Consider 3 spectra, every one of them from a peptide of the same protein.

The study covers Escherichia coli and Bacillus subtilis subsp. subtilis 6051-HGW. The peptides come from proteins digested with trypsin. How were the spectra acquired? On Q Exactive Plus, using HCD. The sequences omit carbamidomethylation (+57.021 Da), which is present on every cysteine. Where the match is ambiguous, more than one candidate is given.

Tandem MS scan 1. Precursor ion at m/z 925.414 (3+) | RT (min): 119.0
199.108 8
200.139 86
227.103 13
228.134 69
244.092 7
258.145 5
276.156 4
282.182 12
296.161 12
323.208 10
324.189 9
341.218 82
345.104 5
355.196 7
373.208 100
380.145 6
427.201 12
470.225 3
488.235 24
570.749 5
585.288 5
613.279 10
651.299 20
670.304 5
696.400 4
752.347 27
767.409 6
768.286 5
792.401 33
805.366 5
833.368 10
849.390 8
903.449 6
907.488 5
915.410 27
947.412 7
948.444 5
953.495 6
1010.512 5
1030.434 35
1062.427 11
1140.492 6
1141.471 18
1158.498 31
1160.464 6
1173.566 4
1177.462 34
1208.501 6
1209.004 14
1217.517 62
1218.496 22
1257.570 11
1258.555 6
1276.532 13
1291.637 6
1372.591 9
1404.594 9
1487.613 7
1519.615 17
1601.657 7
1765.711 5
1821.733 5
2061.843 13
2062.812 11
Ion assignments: 276.156: y2 +EK | 373.208: y3 +P | 488.235: y4 +D | 651.299: y5 +Y | 752.347: y6 +T | 915.410: y7 +Y | 1030.434: y8 +D | 1158.498: y9 +Q | 1257.570: y10 +V | 1372.591: y11 +D | 1487.613: y12 +D | 1601.657: y13 +N | 1821.733: y15 +GY | 1217.517: y20++ | 228.134: b2 +NL | 341.218: b3 +I | 767.409: b7 | 953.495: b8 +W | 1010.512: b9 +G | 1173.566: b10 +Y | 258.145: y2-H2O | 355.196: y3-H2O | 470.225: y4-H2O | 1140.492: y9-H2O | 1141.471: y9-NH3 | 570.749: y9-H2O++ | 1160.464: y19-NH3++ | 1208.501: y20-H2O++ | 1209.004: y20-NH3++ | 323.208: b3-H2O | 324.189: b3-NH3 | 200.139: a2 | 199.108: int PT | 227.103: int PE | 244.092: int QD | 296.161: int PPT | 345.104: int NDD | 380.145: int DYT | 427.201: int PPTM | 613.279: int PPTMW | 670.304: int PPTMWG
Proposed peptide: NLIPPTMWGYNDDVQDYTYDPEK
Conf.: 99%

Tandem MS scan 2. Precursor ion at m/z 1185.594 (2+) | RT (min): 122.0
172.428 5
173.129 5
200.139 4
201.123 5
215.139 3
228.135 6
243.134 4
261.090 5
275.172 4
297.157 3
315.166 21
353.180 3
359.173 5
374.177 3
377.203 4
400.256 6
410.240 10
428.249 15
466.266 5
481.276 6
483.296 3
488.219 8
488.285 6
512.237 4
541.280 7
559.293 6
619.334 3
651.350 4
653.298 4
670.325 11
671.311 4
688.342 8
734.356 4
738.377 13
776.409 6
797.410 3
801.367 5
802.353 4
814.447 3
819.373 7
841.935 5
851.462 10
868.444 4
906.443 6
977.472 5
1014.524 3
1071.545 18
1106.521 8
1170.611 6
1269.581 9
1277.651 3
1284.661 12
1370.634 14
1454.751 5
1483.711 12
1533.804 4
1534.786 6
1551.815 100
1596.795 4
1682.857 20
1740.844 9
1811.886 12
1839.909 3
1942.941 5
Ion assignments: 275.172: y2 +QK | 488.285: y4 +NV | 651.350: y5 +Y | 738.377: y6 +S | 851.462: y7 +L | 1014.524: y8 +Y | 1071.545: y9 +G | 1170.611: y10 +V | 1284.661: y11 +N | 1454.751: y13 +GL | 1551.815: y14 +P | 776.409: y14++ | 1682.857: y15 +M | 841.935: y15++ | 1811.886: y16 +E | 906.443: y16++ | 1942.941: y17 +M | 201.123: b2 +SI | 315.166: b3 +N | 428.249: b4 +L | 559.293: b5 +M | 688.342: b6 +E | 819.373: b7 +M | 1533.804: y14-H2O | 1534.786: y14-NH3 | 297.157: b3-H2O | 410.240: b4-H2O | 541.280: b5-H2O | 670.325: b6-H2O | 671.311: b6-NH3 | 801.367: b7-H2O | 802.353: b7-NH3 | 173.129: a2 | 400.256: a4 | 200.139: int IN-CO | 228.135: int IN | 261.090: int ME | 359.173: int NLM | 374.177: int LME | 481.276: int PGLNV | 488.219: int NLME
Proposed peptide: SINLMEMPGLNVGYLSYNVQK
Conf.: 99%

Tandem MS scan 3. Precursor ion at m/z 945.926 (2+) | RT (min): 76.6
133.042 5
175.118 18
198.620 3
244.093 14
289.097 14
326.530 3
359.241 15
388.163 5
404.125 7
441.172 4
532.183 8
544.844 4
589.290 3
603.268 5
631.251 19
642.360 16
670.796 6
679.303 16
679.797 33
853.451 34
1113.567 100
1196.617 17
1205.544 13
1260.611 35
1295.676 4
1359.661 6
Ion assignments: 175.118: y1 +R | 359.241: y3 +IA | 642.360: y6 +PAD | 853.451: y8 +PN | 1113.567: y10 +PY | 1260.611: y11 +M(+15.99) | 1359.661: y12 +V | 244.093: b2 +NE | 404.125: b3 +C | 532.183: b4 +Q | 631.251: b5 +V | 1295.676: y12-CH4SO | 289.097: int CQ | 388.163: int CQV | 133.042: immonium C(cam)
Proposed peptide: NECQVM(+15.99)PYPNPADIAR
Conf.: 99%

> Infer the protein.
Dipeptide-binding protein (dppA, P23847, Escherichia coli).

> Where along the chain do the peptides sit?
NECQVMPYPNPADIAR (260-275), SINLMEMPGLNVGYLSYNVQK (281-301), NLIPPTMWGYNDDVQDYTYDPEK (336-358).

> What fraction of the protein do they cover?
60 of 535 residues; coverage 11%.